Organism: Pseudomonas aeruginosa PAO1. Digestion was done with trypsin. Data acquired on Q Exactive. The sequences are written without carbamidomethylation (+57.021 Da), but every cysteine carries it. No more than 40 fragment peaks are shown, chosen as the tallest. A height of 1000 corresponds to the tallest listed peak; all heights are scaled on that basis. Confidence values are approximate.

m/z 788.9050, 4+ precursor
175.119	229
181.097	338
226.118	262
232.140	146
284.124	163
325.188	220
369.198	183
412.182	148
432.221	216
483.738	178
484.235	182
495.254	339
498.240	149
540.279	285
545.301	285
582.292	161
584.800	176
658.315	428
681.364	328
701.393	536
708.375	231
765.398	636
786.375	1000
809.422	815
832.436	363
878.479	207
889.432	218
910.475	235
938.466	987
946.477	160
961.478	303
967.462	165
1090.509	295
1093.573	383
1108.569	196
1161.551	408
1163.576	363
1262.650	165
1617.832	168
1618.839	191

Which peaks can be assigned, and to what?
175.119 → y1 +R
232.140 → y2 +G
369.198 → y3 +H
498.240 → y4 +E
708.375 → y6 +PI
765.398 → y7 +G
878.479 → y8 +L
1093.573 → y10 +SQ
1617.832 → y16
889.432 → y17(2+) +C
681.364 → b7
809.422 → b8 +Q
938.466 → b9 +E
1163.576 → b12 +PGA
582.292 → b12(2+)
1262.650 → b13 +V
910.475 → a9
226.118 → internal PGA
284.124 → internal EPG
325.188 → internal PGAV
412.182 → internal QEPG
1618.839 → y16 13C

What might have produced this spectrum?
DGARPLAQEPGAVLCPADGAISQLGPIEHGR
Estimated confidence: near certain, 99%
Also possible: none

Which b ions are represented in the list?
b7, b8, b9, b12 and b13.

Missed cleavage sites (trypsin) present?
No, none.

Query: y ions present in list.
y1, y2, y3, y4, y6, y7, y8, y10, y16 and y17.